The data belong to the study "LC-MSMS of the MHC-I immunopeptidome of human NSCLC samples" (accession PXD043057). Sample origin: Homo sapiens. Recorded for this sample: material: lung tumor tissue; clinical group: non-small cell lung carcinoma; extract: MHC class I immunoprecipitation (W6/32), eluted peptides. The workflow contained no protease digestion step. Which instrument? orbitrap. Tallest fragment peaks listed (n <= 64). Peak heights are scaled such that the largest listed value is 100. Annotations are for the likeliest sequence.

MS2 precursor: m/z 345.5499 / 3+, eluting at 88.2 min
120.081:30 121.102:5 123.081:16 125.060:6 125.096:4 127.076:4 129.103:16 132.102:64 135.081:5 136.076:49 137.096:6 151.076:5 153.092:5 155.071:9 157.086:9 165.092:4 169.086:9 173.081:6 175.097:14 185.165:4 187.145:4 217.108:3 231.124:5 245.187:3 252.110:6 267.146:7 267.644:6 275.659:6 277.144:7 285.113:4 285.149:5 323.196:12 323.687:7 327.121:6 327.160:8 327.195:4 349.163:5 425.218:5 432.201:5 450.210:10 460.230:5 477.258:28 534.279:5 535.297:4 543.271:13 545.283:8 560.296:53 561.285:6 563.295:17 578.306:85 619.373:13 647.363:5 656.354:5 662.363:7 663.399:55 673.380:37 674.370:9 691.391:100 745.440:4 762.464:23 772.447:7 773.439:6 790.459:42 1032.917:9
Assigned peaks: 691.391 b_6+, 578.306 b_5+, 132.102 y_1+, 663.399 a_6+, 560.296 b_5-H2O+, 790.459 b_7+, 673.380 b_6-H2O+, 477.258 b_4+, 762.464 a_7+, 563.295 PNHTL internal, 450.210 PNHT internal, 674.370 b_6-NH3+, 662.363 PNHTLV internal, 772.447 b_7-H2O+, 561.285 b_5-NH3+, 773.439 b_7-NH3+, 252.110 NH internal, 460.230 b_4-NH3+, 349.163 PNH internal, 245.187 y_2+
Match: KPNHTLVLL (99%)
Mass error: -0.5 ppm | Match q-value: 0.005 | Residues whose order the peaks leave open: K1-H4